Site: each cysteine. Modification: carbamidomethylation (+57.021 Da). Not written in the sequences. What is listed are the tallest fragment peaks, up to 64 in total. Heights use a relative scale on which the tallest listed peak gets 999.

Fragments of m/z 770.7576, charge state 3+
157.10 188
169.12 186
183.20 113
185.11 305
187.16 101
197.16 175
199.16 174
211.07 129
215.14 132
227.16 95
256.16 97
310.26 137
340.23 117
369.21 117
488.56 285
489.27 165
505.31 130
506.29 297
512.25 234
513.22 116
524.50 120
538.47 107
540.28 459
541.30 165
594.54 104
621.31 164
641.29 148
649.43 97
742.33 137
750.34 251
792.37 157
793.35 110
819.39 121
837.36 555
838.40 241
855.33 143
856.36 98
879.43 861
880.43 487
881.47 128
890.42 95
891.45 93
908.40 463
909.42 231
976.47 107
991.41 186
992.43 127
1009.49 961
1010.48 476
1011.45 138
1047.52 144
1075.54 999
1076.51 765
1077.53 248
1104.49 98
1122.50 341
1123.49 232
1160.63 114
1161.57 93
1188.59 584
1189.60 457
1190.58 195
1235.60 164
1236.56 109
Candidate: ALAFHPIEPVLITASEDHTLK[+8.0142] (prob. 99%)
Modified residues: a heavy SILAC label on K21 | Theoretical neutral mass: 2309.2511 Da | Matched intensity: 72% | Cleavages seen: 13 of 20
Assignments:
| m/z | ion |
|---|---|
| 1075.54 | b10 |
| 1009.49 | y9 |
| 879.43 | b8 |
| 1076.51 | b10 isotope |
| 1188.59 | b11 |
| 837.36 | y7 |
| 880.43 | b8 isotope |
| 1010.48 | y9 isotope |
| 908.40 | y8 |
| 540.28 | b5 |
| 1189.60 | b11 isotope |
| 1122.50 | y10 |
| 185.11 | b2 |
| 506.29 | y4 |
| 750.34 | y6 or b7 |
| 838.40 | y7 isotope |
| 512.25 | a5 |
| 1123.49 | y10 isotope |
| 909.42 | y8 isotope |
| 157.10 | a2 |
| 991.41 | y9-H2O |
| 541.30 | b5 isotope |
| 621.31 | y5 |
| 1235.60 | y11 |
| 505.31 | y9²⁺ |
| 819.39 | y7-H2O |
| 369.21 | y3 |
| 1236.56 | y11 isotope |
| 538.47 | b10²⁺ |
| 976.47 | b9 |
| 1104.49 | y10-H2O |
| 256.16 | b3 |
| 890.42 | y8-H2O |

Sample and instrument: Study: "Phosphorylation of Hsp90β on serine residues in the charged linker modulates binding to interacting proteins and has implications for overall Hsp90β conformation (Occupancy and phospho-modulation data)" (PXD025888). The biological source of the sample is Homo sapiens. Measured on Orbitrap Fusion. Fragment m/z values are accurate only to about 0.5.